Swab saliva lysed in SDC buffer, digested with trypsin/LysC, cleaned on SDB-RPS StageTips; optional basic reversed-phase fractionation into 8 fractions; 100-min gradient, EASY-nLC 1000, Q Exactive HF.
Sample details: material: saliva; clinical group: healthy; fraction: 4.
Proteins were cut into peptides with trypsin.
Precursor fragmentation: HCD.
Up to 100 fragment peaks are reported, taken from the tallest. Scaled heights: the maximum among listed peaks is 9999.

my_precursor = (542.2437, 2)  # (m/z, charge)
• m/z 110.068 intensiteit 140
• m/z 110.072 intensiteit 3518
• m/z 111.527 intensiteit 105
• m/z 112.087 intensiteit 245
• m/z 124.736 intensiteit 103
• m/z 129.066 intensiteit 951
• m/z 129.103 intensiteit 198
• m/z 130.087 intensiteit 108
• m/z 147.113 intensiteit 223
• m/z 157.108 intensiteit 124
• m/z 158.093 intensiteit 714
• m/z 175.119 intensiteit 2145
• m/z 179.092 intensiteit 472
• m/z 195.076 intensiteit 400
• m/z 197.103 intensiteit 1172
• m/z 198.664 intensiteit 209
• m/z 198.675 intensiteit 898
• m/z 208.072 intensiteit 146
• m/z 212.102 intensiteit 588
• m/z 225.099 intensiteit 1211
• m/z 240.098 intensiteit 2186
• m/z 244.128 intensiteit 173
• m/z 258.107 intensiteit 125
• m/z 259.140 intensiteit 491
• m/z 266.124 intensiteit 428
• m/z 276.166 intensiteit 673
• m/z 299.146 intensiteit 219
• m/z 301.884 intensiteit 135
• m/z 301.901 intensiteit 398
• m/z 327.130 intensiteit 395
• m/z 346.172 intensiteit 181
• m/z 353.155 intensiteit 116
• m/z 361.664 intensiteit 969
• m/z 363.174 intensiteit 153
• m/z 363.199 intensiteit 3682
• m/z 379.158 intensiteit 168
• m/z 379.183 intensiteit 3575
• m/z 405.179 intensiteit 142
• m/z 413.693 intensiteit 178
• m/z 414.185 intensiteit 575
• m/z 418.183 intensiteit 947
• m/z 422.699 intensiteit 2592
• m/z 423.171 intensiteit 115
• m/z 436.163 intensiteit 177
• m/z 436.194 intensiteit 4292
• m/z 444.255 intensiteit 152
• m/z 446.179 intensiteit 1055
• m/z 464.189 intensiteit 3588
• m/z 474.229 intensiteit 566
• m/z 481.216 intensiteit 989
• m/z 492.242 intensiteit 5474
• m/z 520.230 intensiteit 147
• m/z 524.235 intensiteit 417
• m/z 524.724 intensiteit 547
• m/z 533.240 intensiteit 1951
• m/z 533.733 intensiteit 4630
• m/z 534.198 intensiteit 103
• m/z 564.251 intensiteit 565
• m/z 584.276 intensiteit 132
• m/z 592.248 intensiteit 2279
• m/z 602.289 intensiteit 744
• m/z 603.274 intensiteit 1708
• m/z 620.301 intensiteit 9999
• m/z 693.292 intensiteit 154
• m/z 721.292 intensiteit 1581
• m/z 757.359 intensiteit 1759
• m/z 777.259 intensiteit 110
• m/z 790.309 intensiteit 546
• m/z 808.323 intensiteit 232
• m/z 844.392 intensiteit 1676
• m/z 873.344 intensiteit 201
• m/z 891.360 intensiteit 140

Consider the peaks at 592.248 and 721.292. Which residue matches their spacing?
Measured gap 129.044 versus residue mass 129.043: a match to glutamate (E).

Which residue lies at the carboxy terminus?
Arginine, R.

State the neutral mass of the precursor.
1082.473 Da, i.e. (m/z − 1.00728) × 2.

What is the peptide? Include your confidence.
  (pyro)-QQSHQESTR, probability 99%

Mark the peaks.
y5	620.301
y4	492.242
p-NH3^2	533.733
a4	436.194
y3	363.199
b4	464.189
y6^2	379.183
H immonium	110.072
y7^2	422.699
b5	592.248
b2	240.098
y1	175.119
p-H2O^2	533.240
y6	757.359
y5-NH3	603.274
y7	844.392
b6	721.292
internal SH	225.099
internal SH-CO	197.103
b4-H2O	446.179
internal QSHQ	481.216
y5-H2O	602.289
y1-NH3	158.093
y2	276.166
a2	212.102
y7-NH3^2	414.185
y4-H2O	474.229
a5	564.251
b7-H2O	790.309
y2-NH3	259.140
internal HQ	266.124
b3	327.130
R-NH3 immonium	112.087
b7	808.323
y3-NH3	346.172
y7-H2O^2	413.693
a6	693.292
b8-H2O	891.360
internal QE	258.107
y1-H2O	157.108
internal QSH	353.155